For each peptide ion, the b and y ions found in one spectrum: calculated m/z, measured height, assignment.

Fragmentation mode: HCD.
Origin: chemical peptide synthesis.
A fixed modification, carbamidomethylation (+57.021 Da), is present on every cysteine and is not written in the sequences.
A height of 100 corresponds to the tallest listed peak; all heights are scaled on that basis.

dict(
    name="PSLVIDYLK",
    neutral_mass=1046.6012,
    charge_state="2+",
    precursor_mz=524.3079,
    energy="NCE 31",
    masses=[147.113, 185.092, 260.197, 298.176, 397.245, 423.260, 510.329, 538.287, 625.356, 651.371, 750.440, 788.419, 863.524, 950.556],
    heights=[21, 50, 10, 25, 15, 21, 3, 18, 12, 45, 56, 7, 68, 100],
    annotation=["y1", "b2", "y2", "b3", "b4", "y3", "b5", "y4", "b6", "y5", "y6", "b7", "y7", "y8"]
)

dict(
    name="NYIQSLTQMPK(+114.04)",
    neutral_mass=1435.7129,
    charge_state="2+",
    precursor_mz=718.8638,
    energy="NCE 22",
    masses=[261.156, 278.114, 358.208, 391.198, 489.249, 519.256, 580.311, 719.372, 918.471, 1046.530, 1079.519, 1159.614],
    heights=[3, 5, 22, 6, 4, 2, 2, 100, 4, 7, 8, 4],
    annotation=["y1", "b2", "y2", "b3", "y3", "b4", "y9^2+", "b6", "y7", "y8", "b9", "y9"]
)

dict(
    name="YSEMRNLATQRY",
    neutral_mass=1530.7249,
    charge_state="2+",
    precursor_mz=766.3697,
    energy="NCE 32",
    masses=[251.103, 338.182, 380.145, 466.241, 567.289, 576.801, 638.326, 641.322, 667.287, 675.833, 684.838, 751.410, 781.330, 865.453, 965.451, 1066.499, 1194.557],
    heights=[2, 2, 4, 2, 4, 21, 7, 2, 5, 13, 100, 4, 2, 8, 6, 4, 3],
    annotation=["b2", "y2", "b3", "y3", "y4", "y9^2+", "y5", "y10^2+", "b5", "b11^2+", "y11^2+", "y6", "b6", "y7", "b8", "b9", "b10"]
)

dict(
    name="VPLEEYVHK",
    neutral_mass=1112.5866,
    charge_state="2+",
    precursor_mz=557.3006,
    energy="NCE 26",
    masses=[147.113, 197.128, 284.172, 310.213, 439.255, 459.240, 484.248, 507.766, 546.303, 675.346, 731.361, 804.389, 830.429, 917.473, 967.488, 1014.525],
    heights=[3, 7, 4, 2, 2, 4, 2, 100, 2, 3, 2, 9, 2, 13, 2, 5],
    annotation=["y1", "b2", "y2", "b3", "b4", "y7^2+", "b8^2+", "y8^2+", "y4", "y5", "b6", "y6", "b7", "y7", "b8", "y8"]
)

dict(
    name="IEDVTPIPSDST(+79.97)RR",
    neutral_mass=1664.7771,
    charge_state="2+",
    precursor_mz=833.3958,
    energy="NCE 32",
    masses=[175.119, 243.134, 331.220, 358.161, 449.693, 457.229, 554.761, 558.277, 599.266, 605.285, 654.819, 655.330, 898.378, 1108.515],
    heights=[26, 32, 15, 96, 30, 20, 59, 37, 27, 28, 19, 24, 100, 84],
    annotation=["y1", "b2", "y2", "b3", "y7^2+", "b4", "y9^2+", "b5", "y4", "y10^2+", "y11^2+", "b6", "y7", "y9"]
)

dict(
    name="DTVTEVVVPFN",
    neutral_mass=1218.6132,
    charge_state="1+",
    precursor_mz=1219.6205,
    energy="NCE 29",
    masses=[280.129, 316.150, 377.182, 476.250, 546.241, 645.309, 744.377],
    heights=[12, 18, 64, 19, 43, 100, 51],
    annotation=["y2", "b3", "y3", "y4", "b5", "b6", "b7"]
)

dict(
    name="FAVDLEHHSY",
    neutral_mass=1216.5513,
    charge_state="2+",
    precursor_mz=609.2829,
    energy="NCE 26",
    masses=[182.081, 219.113, 269.113, 318.181, 393.182, 406.172, 433.208, 450.696, 475.230, 500.230, 518.746, 535.749, 543.231, 546.292, 672.274, 675.335, 785.358, 812.394, 900.385, 949.453, 999.453, 1070.490],
    heights=[5, 100, 15, 14, 5, 16, 17, 11, 8, 98, 28, 47, 21, 5, 20, 3, 21, 5, 58, 8, 46, 10],
    annotation=["y1", "b2", "y2", "b3", "y6^2+", "y3", "b4", "y7^2+", "b8^2+", "y8^2+", "b9^2+", "y9^2+", "y4", "b5", "y5", "b6", "y6", "b7", "y7", "b8", "y8", "y9"]
)

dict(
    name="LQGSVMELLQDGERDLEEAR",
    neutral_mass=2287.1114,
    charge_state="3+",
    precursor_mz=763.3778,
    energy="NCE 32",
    masses=[175.119, 242.150, 246.156, 299.171, 375.199, 537.762, 617.325, 659.305, 715.847, 772.389, 836.910, 902.431, 951.965, 995.481, 1023.992, 1074.517, 1088.021],
    heights=[8, 24, 11, 6, 4, 15, 7, 5, 6, 16, 19, 32, 15, 10, 100, 5, 6],
    annotation=["y1", "b2", "y2", "b3", "y3", "y9^2+", "y5", "y11^2+", "y12^2+", "y13^2+", "y14^2+", "y15^2+", "y16^2+", "y17^2+", "y18^2+", "y9", "y19^2+"]
)

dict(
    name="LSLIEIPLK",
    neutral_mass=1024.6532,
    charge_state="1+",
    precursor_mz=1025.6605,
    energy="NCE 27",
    masses=[147.113, 260.197, 314.207, 357.250, 427.292, 470.334, 556.334, 599.376, 669.418, 712.460, 766.471, 825.544, 879.555, 912.576],
    heights=[4, 2, 6, 100, 7, 25, 58, 10, 24, 3, 4, 2, 3, 1],
    annotation=["y1", "y2", "b3", "y3", "b4", "y4", "b5", "y5", "b6", "y6", "b7", "y7", "b8", "y8"]
)

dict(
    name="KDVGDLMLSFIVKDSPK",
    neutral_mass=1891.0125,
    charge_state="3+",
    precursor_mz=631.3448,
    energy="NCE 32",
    masses=[147.113, 244.129, 244.166, 331.198, 337.198, 343.198, 380.189, 393.740, 400.219, 436.731, 446.225, 467.274, 480.247, 510.790, 515.246, 567.332, 574.320, 610.323, 628.330, 632.852, 673.388, 689.394, 746.908, 759.371, 775.418, 781.418, 786.472, 824.953, 872.455, 873.461, 882.466, 933.540, 959.487, 1020.572, 1106.555, 1133.656, 1219.639, 1264.697, 1318.708],
    heights=[50, 41, 31, 44, 12, 16, 3, 19, 3, 3, 31, 22, 9, 28, 16, 16, 56, 6, 53, 6, 100, 9, 3, 69, 22, 12, 53, 22, 19, 16, 25, 31, 19, 59, 16, 22, 6, 6, 3],
    annotation=["y1", "b2", "y2", "y3", "y6^2+", "b3", "b7^2+", "y7^2+", "b4", "b8^2+", "y4", "y8^2+", "b9^2+", "y9^2+", "b5", "y10^2+", "y5", "b11^2+", "b6", "y11^2+", "y6", "y12^2+", "y13^2+", "b7", "y14^2+", "b14^2+", "y7", "y15^2+", "b8", "b16^2+", "y16^2+", "y8", "b9", "y9", "b10", "y10", "b11", "y11", "b12"]
)

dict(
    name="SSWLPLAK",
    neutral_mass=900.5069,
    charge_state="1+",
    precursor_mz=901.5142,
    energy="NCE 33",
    masses=[147.113, 218.150, 331.234, 361.151, 428.287, 474.235, 541.371, 571.287, 684.372, 727.450, 755.409],
    heights=[1, 17, 4, 25, 100, 8, 8, 5, 2, 3, 2],
    annotation=["y1", "y2", "y3", "b3", "y4", "b4", "y5", "b5", "b6", "y6", "b7"]
)